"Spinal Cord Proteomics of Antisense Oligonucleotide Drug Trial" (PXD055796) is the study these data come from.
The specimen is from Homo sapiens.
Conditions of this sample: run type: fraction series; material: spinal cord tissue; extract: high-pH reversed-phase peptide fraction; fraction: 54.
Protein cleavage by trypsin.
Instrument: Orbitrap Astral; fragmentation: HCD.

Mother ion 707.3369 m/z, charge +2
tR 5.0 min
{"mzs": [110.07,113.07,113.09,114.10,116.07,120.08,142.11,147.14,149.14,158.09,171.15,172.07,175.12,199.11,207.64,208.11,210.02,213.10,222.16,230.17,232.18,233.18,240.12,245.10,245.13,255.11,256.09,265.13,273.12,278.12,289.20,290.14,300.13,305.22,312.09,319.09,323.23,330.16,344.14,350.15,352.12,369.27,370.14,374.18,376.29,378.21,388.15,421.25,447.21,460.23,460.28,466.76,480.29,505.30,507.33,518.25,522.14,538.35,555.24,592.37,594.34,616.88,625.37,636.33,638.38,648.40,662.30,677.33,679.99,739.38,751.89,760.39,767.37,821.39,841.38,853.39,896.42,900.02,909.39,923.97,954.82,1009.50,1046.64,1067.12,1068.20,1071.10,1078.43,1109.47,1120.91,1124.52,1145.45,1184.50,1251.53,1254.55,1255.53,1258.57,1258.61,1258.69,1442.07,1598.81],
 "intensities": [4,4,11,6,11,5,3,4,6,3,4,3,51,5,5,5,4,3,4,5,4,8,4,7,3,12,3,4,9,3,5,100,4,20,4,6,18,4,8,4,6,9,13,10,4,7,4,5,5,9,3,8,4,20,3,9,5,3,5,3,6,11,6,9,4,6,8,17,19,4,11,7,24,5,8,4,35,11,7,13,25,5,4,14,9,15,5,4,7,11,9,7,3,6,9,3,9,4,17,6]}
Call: (+304.21)-AEMMELN(+0.98)DR, probability 99%
Formula: C51[13C]7H97N13[15N]2O21S2
Theoretical neutral mass: 1412.6600 Da
Bond coverage: 7 of 8
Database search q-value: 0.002
Protein: Glial fibrillary acidic protein (GFAP, P14136)
Protein positions: 71-79
Protein's organism: Homo sapiens
Observed mass: 1412.659 Da
Order not shown by the fragments: A1-E2
Assignments: 158.09: y1-NH3+; 175.12: y1+; 273.12: y2-NH3+; 290.14: y2+; 305.22: tag ion; 344.14: internal-LN(+0.98)D; 388.15: y3-NH3+; 505.30: b2+; 518.25: y4+; 636.33: b3+; 739.38: a4+; 767.37: b4+; 896.42: b5+; 909.39: y7+; 1009.50: b6+; 1124.52: b7+